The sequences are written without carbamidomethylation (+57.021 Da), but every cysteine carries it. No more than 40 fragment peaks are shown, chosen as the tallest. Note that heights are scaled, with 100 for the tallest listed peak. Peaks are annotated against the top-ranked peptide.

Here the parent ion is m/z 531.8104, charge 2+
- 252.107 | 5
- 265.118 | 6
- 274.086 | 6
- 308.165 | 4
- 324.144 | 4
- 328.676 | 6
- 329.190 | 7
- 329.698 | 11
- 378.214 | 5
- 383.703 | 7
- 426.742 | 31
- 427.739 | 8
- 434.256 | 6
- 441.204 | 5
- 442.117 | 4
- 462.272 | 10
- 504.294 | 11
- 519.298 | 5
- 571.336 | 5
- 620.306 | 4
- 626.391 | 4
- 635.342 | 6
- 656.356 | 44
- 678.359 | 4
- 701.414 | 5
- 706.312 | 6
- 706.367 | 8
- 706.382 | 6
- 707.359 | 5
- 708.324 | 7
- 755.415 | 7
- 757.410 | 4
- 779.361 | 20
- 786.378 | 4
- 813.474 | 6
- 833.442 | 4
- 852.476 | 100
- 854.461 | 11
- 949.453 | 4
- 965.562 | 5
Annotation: y4 at 462.27, y5 +G at 519.30, y6 +H at 656.36, y6^2+ at 328.68, y7 +V at 755.42, y7^2+ at 378.21, y8 +P at 852.48, y8^2+ at 426.74, y9 +L at 965.56, int(PVHGI) at 504.29
Putative peptide: PLPVHGIMAK (prob. 99%)
Mods: none | Formula: C49H83N13O11S | Share of listed intensity explained: 54% | Bond coverage: 6 of 9 | Protein: Dihydromethanophenazine:CoB--CoM heterodisulfide reductase subunit D (NEF87_004857, A0ABY6HYH4) | Protein's organism: Candidatus Lokiarchaeum | Measured neutral mass: 1061.606 Da

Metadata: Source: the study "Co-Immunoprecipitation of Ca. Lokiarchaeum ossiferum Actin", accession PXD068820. Material from Candidatus Lokiarchaeum ossiferum was analysed. The study asks which proteins interact with the archaeal actin homologue (Lokiactin) in the Asgard archaeon Candidatus Lokiarchaeum ossiferum, as part of work on actin-dependent protrusion dynamics and crawling motility. Formaldehyde-crosslinked enrichment cultures were lysed, and Lokiactin complexes were immunoprecipitated with an anti-Lokiactin antibody, with IgG beads as the negative control, in replicate pull-downs. The sample was digested using trypsin. The mass spectrometer was timsTOF HT.